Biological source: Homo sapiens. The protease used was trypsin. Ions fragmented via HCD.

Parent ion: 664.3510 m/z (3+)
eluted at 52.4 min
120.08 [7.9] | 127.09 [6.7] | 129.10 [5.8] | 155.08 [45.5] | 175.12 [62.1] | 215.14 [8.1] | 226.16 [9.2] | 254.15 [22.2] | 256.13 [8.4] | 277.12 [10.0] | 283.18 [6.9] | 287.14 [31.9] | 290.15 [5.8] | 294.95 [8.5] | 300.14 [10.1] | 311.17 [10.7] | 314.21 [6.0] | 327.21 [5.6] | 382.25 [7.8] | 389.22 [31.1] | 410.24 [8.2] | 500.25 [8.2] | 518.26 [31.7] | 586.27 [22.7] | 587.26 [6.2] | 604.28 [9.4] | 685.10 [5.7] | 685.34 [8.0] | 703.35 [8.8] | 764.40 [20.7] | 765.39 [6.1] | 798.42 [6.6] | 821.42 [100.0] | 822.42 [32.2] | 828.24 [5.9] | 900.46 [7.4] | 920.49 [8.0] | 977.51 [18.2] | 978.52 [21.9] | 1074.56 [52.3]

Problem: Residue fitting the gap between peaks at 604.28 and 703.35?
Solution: They sit 99.07 apart, and that matches valine (V) (residue mass 99.07).

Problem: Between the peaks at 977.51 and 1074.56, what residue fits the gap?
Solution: They sit 97.05 apart, and that matches proline (P) (residue mass 97.05).

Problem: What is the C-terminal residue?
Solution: Arginine, symbol R.

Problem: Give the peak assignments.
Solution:
ion	m/z
imm. F	120.08
int(PG-CO)	127.09
int(PG)	155.08
y1	175.12
int(IT)	215.14
int(PGV)	254.15
int(TPG)	256.13
int(FE)	277.12
b3	287.14
y2	290.15
int(PGVG)	311.17
int(VIT)	314.21
y3	389.22
int(PGVGV)	410.24
y4-H2O	500.25
y4	518.26
b6-H2O	586.27
b6	604.28
b7-H2O	685.34
b7	703.35
y6	764.40
b8-H2O	798.42
y7	821.42
b9-NH3	900.46
y8	920.49
y9	977.51
y9 13C	978.52
y10	1074.56

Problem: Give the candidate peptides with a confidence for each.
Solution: TGQMSVVITPGVGVFEVDR [high]